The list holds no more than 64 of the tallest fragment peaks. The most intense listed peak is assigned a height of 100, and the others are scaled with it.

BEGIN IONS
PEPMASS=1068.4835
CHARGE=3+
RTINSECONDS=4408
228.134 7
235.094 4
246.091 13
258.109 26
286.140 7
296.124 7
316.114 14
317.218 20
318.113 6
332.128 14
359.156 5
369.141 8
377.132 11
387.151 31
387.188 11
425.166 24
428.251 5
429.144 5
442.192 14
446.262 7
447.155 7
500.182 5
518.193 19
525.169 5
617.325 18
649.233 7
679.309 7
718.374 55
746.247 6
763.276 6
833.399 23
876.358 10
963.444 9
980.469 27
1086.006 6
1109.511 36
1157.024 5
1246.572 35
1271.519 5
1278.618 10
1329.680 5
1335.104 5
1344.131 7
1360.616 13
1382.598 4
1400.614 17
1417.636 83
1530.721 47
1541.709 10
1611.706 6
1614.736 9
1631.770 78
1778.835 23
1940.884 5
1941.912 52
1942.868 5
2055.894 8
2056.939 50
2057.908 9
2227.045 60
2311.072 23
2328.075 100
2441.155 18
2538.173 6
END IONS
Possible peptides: {"ADAEMMNITGIDYFTLGNHEFDTGNEGLK": "near certain, 99%"}
Mods: none
Monoisotopic mass: 3202.4223 Da
Share of listed intensity explained: 87%
Bond coverage: 22 of 28
Measured neutral mass: 3202.429 Da
Fragment assignments: 228.13: int. NI | 246.09: int. MN | 258.11: b3 | 286.14: int. GID | 316.11: int. DAE | 317.22: y3 | 332.13: int. AEM | 359.16: a4 | 369.14: b4-18 | 377.13: int. MMN | 387.15: b4 | 387.19: int. TGID | 428.25: y4-18 | 446.26: y4 | 447.16: int. DAEM | 500.18: b5-18 | 518.19: b5 | 617.33: y6 | 649.23: b6 | 718.37: y7 | 746.25: b7-17 | 763.28: b7 | 833.40: y8 | 876.36: b8 | 963.44: y9-17 | 980.47: y9 | 1109.51: y10 | 1246.57: y11 | 1335.10: y24-17^2 | 1360.62: y12 | 1400.61: y13-17 | 1417.64: y13 | 1530.72: y14 | 1614.74: y15-17 | 1631.77: y15 | 1778.84: y16 | 1941.91: y17 | 2056.94: y18 | 2227.05: y20 | 2311.07: y21-17 | 2328.08: y21 | 2441.16: y22 | 2538.17: y23-17

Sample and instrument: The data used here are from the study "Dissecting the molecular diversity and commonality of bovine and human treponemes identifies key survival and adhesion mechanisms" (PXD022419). Experimental condition: organism: Treponema phagedenis; material: cell pellet. Protease: trypsin. These spectra were measured on Q Exactive.